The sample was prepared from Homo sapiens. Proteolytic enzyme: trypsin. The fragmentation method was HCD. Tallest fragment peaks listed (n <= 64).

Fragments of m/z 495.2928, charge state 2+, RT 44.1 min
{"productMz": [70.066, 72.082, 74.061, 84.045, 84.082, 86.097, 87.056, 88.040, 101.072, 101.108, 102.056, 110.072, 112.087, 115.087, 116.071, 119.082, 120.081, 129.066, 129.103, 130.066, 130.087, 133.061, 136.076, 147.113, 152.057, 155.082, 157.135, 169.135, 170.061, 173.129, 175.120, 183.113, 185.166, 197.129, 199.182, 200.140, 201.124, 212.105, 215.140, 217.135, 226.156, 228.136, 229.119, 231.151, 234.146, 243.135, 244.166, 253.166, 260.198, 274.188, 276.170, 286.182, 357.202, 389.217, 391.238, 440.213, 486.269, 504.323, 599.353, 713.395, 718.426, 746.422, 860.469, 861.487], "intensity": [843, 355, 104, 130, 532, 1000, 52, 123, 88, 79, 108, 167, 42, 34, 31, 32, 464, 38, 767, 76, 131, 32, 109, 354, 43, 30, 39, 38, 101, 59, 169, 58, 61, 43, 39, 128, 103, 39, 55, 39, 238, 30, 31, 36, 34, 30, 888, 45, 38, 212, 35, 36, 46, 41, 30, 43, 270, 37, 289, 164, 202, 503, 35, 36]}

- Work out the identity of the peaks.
  147.11 [y1], 244.17 [y2], 391.24 [y3], 504.32 [y4], 486.27 [b4], 599.35 [b5], 746.42 [b6], 129.10 [y1-H2O], 130.09 [y1-NH3], 226.16 [y2-H2O], 253.17 [b2-NH3], 718.43 [a6], 201.12 [int(DL-CO)], 229.12 [int(DL)], 70.07 [imm. P], 74.06 [imm. T], 84.08 [imm. K-NH3], 86.10 [imm. L/I], 88.04 [imm. D], 101.11 [imm. K], 112.09 [imm. R-NH3], 120.08 [imm. F]

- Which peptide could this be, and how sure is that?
  * LRTDLFPK | 98%

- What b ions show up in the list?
  b4, b5 and b6.

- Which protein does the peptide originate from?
  Serglycin (SRGN, P10124), residues 70 to 77.

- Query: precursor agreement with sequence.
  The m/z calculates to 495.2926, so the error is +0.5 ppm.

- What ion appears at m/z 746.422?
  mz=746.422; ion=b6; description=the first 6 residues (LRTDLF), charge 1+